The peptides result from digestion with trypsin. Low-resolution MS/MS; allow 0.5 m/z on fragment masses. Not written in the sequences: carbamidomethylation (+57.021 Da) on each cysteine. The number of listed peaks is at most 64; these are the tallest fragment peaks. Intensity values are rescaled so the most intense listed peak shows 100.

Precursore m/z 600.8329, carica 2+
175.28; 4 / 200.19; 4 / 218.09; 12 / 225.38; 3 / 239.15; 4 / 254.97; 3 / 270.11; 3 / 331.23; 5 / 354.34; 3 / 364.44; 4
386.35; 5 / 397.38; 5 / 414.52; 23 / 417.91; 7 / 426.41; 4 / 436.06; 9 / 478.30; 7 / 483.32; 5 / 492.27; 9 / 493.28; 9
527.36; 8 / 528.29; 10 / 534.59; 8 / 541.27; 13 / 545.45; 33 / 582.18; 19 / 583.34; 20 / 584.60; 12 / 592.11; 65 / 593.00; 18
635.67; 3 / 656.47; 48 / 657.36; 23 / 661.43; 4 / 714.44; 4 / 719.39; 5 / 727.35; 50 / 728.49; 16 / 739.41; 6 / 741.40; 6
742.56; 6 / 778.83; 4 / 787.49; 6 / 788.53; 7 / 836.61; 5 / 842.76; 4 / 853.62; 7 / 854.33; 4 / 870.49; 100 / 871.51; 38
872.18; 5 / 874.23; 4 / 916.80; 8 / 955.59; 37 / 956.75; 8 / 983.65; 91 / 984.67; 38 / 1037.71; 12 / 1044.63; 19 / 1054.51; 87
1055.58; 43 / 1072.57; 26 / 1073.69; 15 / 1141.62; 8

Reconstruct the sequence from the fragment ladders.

Given a precursor m/z of 600.8329 and a charge of 2+, the neutral mass equals 1199.651 Da.

y ions: C-terminus first, starting mass water plus a proton (19.018):
y2 218.09: +199.07 = a gap consistent with A + K/Q
y3 331.23: +113.14 = L/I
y5 545.45: +214.22 = a gap consistent with D + V, or L/I + T
y7 787.49: +242.04 = a gap consistent with E + L/I, or K/Q + N
y8 916.80: +129.31 = E
y9 1044.63: +127.83 = K/Q
Gap from the last y ion to MH+: 156.03 = R

b series, read from the N-terminus, beginning at a proton (1.007):
b? 414.52: +413.51 = a gap that this step does not resolve
b? 656.47: +241.95 = a gap consistent with E + L/I, or K/Q + N
b? 727.35: +70.88 = A
b? 870.49: +143.14 = a gap that this step does not resolve
b? 983.65: +113.16 = L/I
b? 1054.51: +70.86 = A
Last b ion to whole peptide (MH+, less water): 128.14 = K/Q

Reading, N- to C-terminus: R(K/Q)E{241.95}A{143.14}LA(K/Q) (unresolved stretches are given as masses). Mass does not tell L from I, so L stands for either.

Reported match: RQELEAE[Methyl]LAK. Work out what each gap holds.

- LE: calculated 242.127, observed 241.95
- E[Methyl]: calculated 143.058, observed 143.14
Total: 1199.651 Da calculated, 1199.651 Da from the precursor.

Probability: 90%
What each peak is: 218.09 y2, 331.23 y3, 545.45 y5, 787.49 y7, 916.80 y8, 1044.63 y9, 414.52 b3, 656.47 b5, 727.35 b6, 870.49 b7, 436.06 b7^2, 983.65 b8, 492.27 b8^2, 1054.51 b9, 200.19 y2-H2O, 397.38 b3-NH3, 1037.71 b9-NH3, 386.35 a3, 592.11 p-H2O^2, 657.36 b5 13C, 728.49 b6 13C, 871.51 b7 13C, 984.67 b8 13C, 1055.58 b9 13C